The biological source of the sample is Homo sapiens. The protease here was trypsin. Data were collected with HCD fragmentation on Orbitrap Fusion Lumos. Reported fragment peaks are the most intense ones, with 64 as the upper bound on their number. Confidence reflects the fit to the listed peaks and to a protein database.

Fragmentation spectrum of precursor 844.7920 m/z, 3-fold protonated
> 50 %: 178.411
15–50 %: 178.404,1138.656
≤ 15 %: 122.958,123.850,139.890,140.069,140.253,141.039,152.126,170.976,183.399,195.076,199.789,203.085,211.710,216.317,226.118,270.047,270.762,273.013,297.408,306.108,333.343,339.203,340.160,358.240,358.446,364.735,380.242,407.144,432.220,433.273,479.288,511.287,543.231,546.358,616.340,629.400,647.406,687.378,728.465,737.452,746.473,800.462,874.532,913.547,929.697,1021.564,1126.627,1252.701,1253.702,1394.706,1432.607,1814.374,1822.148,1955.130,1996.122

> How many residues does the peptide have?
Residues: 19.

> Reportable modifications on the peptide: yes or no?
Yes. Modification list: a TMTpro tag on the N-terminus and oxidation on M6.

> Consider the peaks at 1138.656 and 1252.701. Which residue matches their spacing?
For a gap of 114.045, the match is asparagine (N), with residue mass 114.043.

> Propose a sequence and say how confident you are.
[TMTpro]-QLTVQM[Oxidation]MQNPQILAALQER
Certainty: confident

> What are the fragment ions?
432.220: y3; 616.340: y5; 687.378: y6; 800.462: y7; 913.547: y8; 1138.656: y10; 1252.701: y11; 433.273: b1; 546.358: b2; 647.406: b3; 746.473: b4; 874.532: b5; 1021.564: b6; 1394.706: b9; 629.400: b3-18; 728.465: b4-18; 339.203: PQI internal; 340.160: QNP internal; 407.144: QM[Oxidation]M internal; 1253.702: y11 iso1

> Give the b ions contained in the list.
b1, b2, b3, b4, b5, b6 and b9.